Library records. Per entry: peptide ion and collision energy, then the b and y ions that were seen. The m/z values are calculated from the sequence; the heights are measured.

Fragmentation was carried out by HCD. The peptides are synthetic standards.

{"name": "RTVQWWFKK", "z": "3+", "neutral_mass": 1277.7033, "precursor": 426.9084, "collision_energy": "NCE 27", "ions": {"1004.510": [50, "b7"], "922.493": [20, "y6"], "857.442": [70, "b6"], "794.435": [400, "y5"], "671.362": [410, "b5"], "608.355": [669, "y4"], "485.283": [999, "b4"], "461.750": [10, "y6^2+"], "429.224": [10, "b6^2+"], "422.276": [609, "y3"], "397.721": [90, "y5^2+"], "357.224": [599, "b3"], "336.185": [40, "b5^2+"], "304.681": [100, "y4^2+"], "275.208": [200, "y2"], "258.156": [110, "b2"], "243.145": [70, "b4^2+"], "211.642": [20, "y3^2+"], "147.113": [140, "y1"]}}

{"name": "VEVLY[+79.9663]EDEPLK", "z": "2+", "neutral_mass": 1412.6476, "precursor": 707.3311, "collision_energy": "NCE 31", "ions": {"1314.587": [40, "y10"], "1185.544": [519, "y9"], "1086.475": [689, "y8"], "973.391": [749, "y7"], "730.362": [170, "y6"], "684.300": [10, "b5"], "601.319": [80, "y5"], "593.276": [240, "y9^2+"], "543.741": [350, "y8^2+"], "486.292": [150, "y4"], "441.271": [30, "b4"], "357.250": [300, "y3"], "328.187": [300, "b3"], "260.197": [40, "y2"], "229.118": [999, "b2"], "147.113": [80, "y1"]}}

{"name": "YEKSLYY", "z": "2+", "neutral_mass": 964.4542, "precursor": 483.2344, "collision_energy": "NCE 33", "ions": {"802.398": [140, "y6"], "784.388": [150, "b6"], "673.356": [280, "y5"], "621.324": [210, "b5"], "508.240": [90, "b4"], "421.208": [110, "b3"], "345.145": [240, "y2"], "293.113": [130, "b2"], "182.081": [999, "y1"]}}

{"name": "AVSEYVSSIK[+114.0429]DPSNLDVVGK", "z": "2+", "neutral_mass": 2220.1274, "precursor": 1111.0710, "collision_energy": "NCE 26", "ions": {"1671.891": [120, "y15"], "1572.823": [559, "y14"], "1485.791": [220, "y13"], "1398.759": [160, "y12"], "1293.632": [230, "b11"], "1285.675": [639, "y11"], "1178.605": [110, "b10"], "1043.537": [539, "y10"], "1026.018": [100, "y18^2+"], "928.510": [999, "y9"], "823.383": [90, "b8"], "736.351": [130, "b7"], "649.319": [250, "b6"], "630.382": [70, "y6"], "550.251": [340, "b5"], "517.298": [120, "y5"], "402.271": [150, "y4"], "387.187": [100, "b4"], "303.203": [320, "y3"], "204.134": [180, "y2"]}}

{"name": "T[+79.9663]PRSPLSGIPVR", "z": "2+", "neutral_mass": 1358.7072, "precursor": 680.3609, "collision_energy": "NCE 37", "ions": {"925.547": [180, "y9"], "838.515": [130, "y8"], "741.462": [20, "y7"], "628.378": [40, "y6"], "589.854": [999, "y11^2+"], "541.346": [40, "y5"], "371.240": [50, "y3"], "175.119": [170, "y1"]}}

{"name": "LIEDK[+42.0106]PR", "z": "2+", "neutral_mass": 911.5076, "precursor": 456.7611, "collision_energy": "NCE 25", "ions": {"799.431": [90, "y6"], "686.347": [999, "y5"], "557.304": [130, "y4"], "442.277": [60, "y3"], "400.219": [60, "y6^2+"], "356.218": [20, "b3"], "343.677": [10, "y5^2+"], "272.172": [50, "y2"], "227.175": [220, "b2"]}}

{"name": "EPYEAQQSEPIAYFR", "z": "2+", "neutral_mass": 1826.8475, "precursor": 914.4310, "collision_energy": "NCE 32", "ions": {"1601.759": [70, "y13"], "1438.696": [130, "y12"], "1309.654": [370, "y11"], "1238.616": [380, "y10"], "1110.558": [500, "y9"], "1062.438": [20, "b9"], "982.499": [659, "y8"], "933.395": [20, "b8"], "895.467": [210, "y7"], "849.910": [20, "y14^2+"], "846.363": [30, "b7"], "766.425": [999, "y6"], "718.304": [40, "b6"], "669.372": [40, "y5"], "590.246": [70, "b5"], "556.288": [330, "y4"], "519.209": [70, "b4"], "485.251": [250, "y3"], "390.166": [130, "b3"], "322.187": [240, "y2"], "227.103": [50, "b2"], "175.119": [140, "y1"]}}

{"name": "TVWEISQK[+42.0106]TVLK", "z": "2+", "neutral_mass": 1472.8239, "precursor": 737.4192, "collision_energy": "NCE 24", "ions": {"1327.726": [10, "b11"], "1273.715": [330, "y10"], "1115.573": [20, "b9"], "1087.636": [290, "y9"], "1014.525": [50, "b8"], "958.593": [460, "y8"], "845.509": [659, "y7"], "758.477": [130, "y6"], "716.361": [30, "b6"], "686.895": [10, "y11^2+"], "637.361": [999, "y10^2+"], "630.419": [120, "y5"], "629.329": [100, "b5"], "516.245": [280, "b4"], "479.800": [30, "y8^2+"], "460.313": [110, "y4"], "387.203": [100, "b3"], "359.265": [60, "y3"], "260.197": [100, "y2"], "201.123": [160, "b2"], "147.113": [90, "y1"]}}

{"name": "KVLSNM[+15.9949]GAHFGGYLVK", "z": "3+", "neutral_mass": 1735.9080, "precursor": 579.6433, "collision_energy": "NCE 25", "ions": {"920.499": [54, "y8"], "817.424": [36, "b8"], "804.914": [509, "y15^2+"], "795.909": [164, "b15^2+"], "783.440": [109, "y7"], "755.380": [999, "y14^2+"], "746.387": [309, "b7"], "698.838": [272, "y13^2+"], "689.832": [145, "b13^2+"], "655.322": [54, "y12^2+"], "636.372": [91, "y6"], "598.300": [18, "y11^2+"], "551.279": [54, "b10^2+"], "477.745": [109, "b9^2+"], "460.753": [73, "y8^2+"], "341.255": [36, "b3"], "246.181": [54, "y2"], "228.171": [73, "b2"], "147.113": [127, "y1"]}}

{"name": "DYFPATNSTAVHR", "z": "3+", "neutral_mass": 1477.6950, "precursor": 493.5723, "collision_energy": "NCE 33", "ions": {"1053.544": [40, "y10"], "956.491": [430, "y9"], "885.454": [629, "y8"], "784.406": [380, "y7"], "670.363": [360, "y6"], "600.810": [260, "y11^2+"], "583.331": [250, "y5"], "527.275": [999, "y10^2+"], "523.219": [10, "b4"], "482.283": [290, "y4"], "478.749": [110, "y9^2+"], "443.230": [140, "y8^2+"], "426.166": [20, "b3"], "411.246": [170, "y3"], "392.707": [30, "y7^2+"], "335.685": [10, "y6^2+"], "312.178": [210, "y2"], "292.169": [10, "y5^2+"], "279.098": [679, "b2"], "241.645": [20, "y4^2+"], "206.127": [20, "y3^2+"], "175.119": [230, "y1"], "156.593": [10, "y2^2+"]}}

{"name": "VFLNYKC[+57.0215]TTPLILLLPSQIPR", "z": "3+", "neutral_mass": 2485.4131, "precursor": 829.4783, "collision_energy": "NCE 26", "ions": {"1450.776": [30, "b12"], "1337.692": [50, "b11"], "1149.735": [20, "y10"], "1127.555": [60, "b9"], "1036.651": [70, "y9"], "923.567": [160, "y8"], "895.518": [10, "b15^2+"], "838.976": [80, "b14^2+"], "810.483": [260, "y7"], "782.434": [290, "b13^2+"], "725.892": [380, "b12^2+"], "697.399": [999, "y6"], "669.350": [190, "b11^2+"], "637.334": [20, "b5"], "612.808": [30, "b10^2+"], "600.346": [20, "y5"], "564.281": [10, "b9^2+"], "474.271": [10, "b4"], "405.745": [30, "y7^2+"], "360.228": [20, "b3"], "349.203": [60, "y6^2+"], "272.172": [40, "y2"], "247.144": [50, "b2"]}}

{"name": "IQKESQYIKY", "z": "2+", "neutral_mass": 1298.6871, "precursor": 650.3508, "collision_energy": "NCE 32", "ions": {"1186.610": [60, "y9"], "1058.552": [999, "y8"], "990.525": [250, "b8"], "930.457": [380, "y7"], "877.441": [500, "b7"], "801.414": [240, "y6"], "714.378": [160, "b6"], "593.809": [150, "y9^2+"], "586.320": [200, "b5"], "559.814": [30, "b9^2+"], "529.779": [210, "y8^2+"], "499.287": [160, "b4"], "439.224": [40, "b7^2+"], "423.260": [120, "y3"], "370.245": [40, "b3"], "310.176": [979, "y2"], "242.150": [519, "b2"], "182.081": [120, "y1"]}}

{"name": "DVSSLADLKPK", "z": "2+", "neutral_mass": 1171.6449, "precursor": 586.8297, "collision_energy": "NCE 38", "ions": {"958.557": [340, "y9"], "871.525": [150, "y8"], "784.493": [160, "y7"], "671.409": [490, "y6"], "600.372": [240, "y5"], "502.251": [20, "b5"], "485.345": [310, "y4"], "479.782": [50, "y9^2+"], "436.266": [40, "y8^2+"], "392.750": [50, "y7^2+"], "389.167": [40, "b4"], "372.261": [340, "y3"], "336.208": [20, "y6^2+"], "302.135": [150, "b3"], "244.166": [869, "y2"], "215.103": [999, "b2"], "147.113": [100, "y1"]}}

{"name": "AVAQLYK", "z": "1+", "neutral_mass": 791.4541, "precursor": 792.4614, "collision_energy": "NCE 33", "ions": {"721.424": [50, "y6"], "646.356": [70, "b6"], "622.356": [509, "y5"], "551.319": [230, "y4"], "483.293": [509, "b5"], "423.260": [589, "y3"], "370.208": [999, "b4"], "310.176": [679, "y2"], "242.150": [549, "b3"], "171.113": [679, "b2"], "147.113": [260, "y1"]}}